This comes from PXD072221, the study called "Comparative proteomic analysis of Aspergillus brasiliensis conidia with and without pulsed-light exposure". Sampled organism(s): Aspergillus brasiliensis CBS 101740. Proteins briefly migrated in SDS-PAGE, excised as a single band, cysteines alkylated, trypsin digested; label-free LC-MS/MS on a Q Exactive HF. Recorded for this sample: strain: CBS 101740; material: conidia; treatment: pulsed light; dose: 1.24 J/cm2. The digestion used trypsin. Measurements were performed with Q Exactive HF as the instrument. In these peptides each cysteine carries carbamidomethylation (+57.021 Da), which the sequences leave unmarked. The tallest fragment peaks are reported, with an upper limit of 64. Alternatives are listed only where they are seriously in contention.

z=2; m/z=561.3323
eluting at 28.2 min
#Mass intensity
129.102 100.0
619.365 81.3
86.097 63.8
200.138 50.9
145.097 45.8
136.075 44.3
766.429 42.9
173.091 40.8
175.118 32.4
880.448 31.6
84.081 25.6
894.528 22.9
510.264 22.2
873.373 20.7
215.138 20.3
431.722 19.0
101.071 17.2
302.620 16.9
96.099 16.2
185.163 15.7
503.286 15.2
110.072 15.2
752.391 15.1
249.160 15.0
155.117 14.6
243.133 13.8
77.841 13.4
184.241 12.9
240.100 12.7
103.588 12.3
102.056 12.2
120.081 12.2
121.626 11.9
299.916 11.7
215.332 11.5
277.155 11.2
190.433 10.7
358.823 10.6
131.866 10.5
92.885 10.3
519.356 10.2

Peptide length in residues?
It has 9 residues.

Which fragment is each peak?
175.118 [y1 +R] | 619.365 [y5] | 766.429 [y6 +F] | 894.528 [y7 +K] | 200.138 [a2] | 84.081 [Imm-K-NH3] | 86.097 [Imm-L/I] | 110.072 [Imm-H] | 120.081 [Imm-F]

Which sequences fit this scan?
NLKFPLPHR (good, 95%)

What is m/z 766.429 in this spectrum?
m/z 766.429 represents y6, namely the last 6 residues (FPLPHR), charge 1+.